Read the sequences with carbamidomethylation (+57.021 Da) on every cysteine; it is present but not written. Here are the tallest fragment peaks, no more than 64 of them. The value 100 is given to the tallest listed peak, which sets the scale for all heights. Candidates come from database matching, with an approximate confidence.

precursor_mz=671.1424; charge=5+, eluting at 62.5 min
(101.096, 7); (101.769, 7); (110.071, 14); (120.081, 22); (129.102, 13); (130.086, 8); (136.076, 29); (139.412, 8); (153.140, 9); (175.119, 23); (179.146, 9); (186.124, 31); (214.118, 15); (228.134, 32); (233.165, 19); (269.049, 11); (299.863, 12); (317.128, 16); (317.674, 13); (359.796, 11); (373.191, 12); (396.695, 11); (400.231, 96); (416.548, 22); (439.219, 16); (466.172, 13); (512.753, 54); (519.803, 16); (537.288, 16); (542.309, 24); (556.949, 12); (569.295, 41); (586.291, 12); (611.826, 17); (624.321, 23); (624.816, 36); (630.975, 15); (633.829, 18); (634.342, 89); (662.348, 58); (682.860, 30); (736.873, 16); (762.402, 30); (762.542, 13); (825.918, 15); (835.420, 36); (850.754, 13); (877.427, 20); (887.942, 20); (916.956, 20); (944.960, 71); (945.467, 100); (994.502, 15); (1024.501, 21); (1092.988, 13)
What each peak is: 175.12: y1+ | 400.23: y3+ | 537.29: y4+ | 634.34: y5+ | 317.67: y5++ | 762.40: y6+ | 877.43: y7+ | 439.22: y7++ | 1024.50: y8+ | 512.75: y8++ | 569.30: y9++ | 682.86: y11++ | 214.12: b2+ | 556.95: b15+++ | 944.96: b17++ | 994.50: b18++ | 373.19: y6-NH3++ | 624.32: y10-H2O++ | 624.82: y10-NH3++ | 825.92: b15-H2O++ | 186.12: a2+ | 228.13: int VQ | 110.07: Imm-H | 120.08: Imm-F | 136.08: Imm-Y | 945.47: b17++ M+1
Call: NVCLHLVDAHTHLASYGVVQLFDQPHPQR, 0.90
Theoretical neutral mass: 3350.6731 Da
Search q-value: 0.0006
Protein match: WD repeat-containing protein 81 (WDR81, Q562E7)
Protein's organism: Homo sapiens
Measured neutral mass: 3350.676 Da
Order not fixed by the main ion series: N1-V2, C3-S15, Y16-G17, V19-Q20, P27-Q28

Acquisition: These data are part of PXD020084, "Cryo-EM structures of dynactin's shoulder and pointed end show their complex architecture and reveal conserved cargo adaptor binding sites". Organism(s): Homo sapiens. The sample: run type: fraction series; material: purified dynactin complex from brain; treatment: BS3 crosslinking; dose: 1.5 mM BS3; time: 2 hours crosslinking at 4 °C; extract: strong cation exchange crosslink enrichment; fraction: SCX fractions 22-23. For digestion, trypsin was used. The mass spectrometer used for acquisition was Orbitrap Fusion Lumos.